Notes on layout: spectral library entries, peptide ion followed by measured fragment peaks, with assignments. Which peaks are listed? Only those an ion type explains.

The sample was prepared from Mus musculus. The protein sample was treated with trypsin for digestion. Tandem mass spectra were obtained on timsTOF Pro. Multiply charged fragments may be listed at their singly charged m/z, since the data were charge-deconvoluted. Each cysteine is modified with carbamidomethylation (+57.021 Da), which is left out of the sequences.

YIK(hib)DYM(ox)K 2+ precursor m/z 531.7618
249.16 / 4 "a2"; 457.21 / 2 "y3"; 491.29 / 3 "b3";
572.24 / 4 "y4"; 606.31 / 3 "b4"; 722.37 / 8 "y5-64";
768.36 / 2 "y5-18"; 786.37 / 49 "y5"; 835.46 / 1 "y6-64";
899.45 / 9 "y6"; 1062.52 / 100 "precursor"
Confidence in the match: strong